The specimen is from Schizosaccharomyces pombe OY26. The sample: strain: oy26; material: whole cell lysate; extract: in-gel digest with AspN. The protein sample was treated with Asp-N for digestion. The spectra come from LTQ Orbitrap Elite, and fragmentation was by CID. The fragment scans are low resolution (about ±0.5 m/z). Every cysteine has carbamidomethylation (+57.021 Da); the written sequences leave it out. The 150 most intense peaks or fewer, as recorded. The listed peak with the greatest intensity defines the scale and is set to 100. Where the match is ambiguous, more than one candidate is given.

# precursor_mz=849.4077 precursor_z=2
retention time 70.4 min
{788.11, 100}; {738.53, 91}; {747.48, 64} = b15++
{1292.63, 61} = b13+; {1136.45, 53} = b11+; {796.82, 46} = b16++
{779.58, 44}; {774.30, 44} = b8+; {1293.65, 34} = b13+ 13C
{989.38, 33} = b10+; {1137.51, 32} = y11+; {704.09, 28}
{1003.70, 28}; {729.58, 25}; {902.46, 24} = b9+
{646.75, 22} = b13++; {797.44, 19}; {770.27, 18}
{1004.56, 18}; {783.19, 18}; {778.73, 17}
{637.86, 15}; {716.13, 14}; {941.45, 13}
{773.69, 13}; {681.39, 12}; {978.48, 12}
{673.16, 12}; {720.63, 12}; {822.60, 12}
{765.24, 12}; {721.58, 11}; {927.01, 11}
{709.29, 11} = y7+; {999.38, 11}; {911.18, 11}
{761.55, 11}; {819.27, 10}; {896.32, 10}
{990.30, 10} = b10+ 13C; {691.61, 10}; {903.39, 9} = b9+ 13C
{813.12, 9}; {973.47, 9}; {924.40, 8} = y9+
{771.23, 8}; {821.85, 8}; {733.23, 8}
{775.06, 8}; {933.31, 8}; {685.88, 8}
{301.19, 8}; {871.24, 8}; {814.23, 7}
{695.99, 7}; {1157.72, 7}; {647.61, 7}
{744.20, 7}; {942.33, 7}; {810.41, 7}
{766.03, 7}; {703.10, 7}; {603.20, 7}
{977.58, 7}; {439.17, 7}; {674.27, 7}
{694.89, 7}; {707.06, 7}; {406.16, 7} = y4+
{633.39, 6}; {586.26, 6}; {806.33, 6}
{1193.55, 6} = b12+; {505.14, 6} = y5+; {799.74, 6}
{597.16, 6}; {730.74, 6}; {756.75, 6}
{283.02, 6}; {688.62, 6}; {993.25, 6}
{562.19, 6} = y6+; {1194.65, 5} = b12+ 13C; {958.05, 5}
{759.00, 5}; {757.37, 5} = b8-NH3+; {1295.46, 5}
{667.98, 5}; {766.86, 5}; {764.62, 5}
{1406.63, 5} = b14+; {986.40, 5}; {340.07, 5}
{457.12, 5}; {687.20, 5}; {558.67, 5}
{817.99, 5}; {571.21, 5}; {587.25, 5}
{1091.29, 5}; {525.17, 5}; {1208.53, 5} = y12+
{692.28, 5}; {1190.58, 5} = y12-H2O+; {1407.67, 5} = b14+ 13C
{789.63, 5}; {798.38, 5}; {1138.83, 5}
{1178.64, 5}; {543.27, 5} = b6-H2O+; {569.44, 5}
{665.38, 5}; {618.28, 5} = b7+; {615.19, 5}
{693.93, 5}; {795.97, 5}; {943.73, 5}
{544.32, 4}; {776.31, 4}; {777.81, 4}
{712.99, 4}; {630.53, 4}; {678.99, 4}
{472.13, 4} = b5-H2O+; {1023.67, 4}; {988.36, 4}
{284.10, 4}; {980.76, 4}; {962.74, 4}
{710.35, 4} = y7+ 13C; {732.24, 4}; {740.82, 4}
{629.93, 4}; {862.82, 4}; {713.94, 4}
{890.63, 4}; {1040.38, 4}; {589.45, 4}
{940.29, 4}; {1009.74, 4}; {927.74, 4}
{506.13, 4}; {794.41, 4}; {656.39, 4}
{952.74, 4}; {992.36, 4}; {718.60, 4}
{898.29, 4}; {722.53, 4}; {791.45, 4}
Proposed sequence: DSLSSAGRQSFGVNSVS [very high]
Chemical formula: C69H112N22O28 | Calculated monoisotopic mass: 1696.8016 Da | Explained intensity: 32% | Cleavages seen: 12 of 16 | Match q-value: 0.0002 | Measured neutral mass: 1696.801 Da | Order taken from the database: D1-S5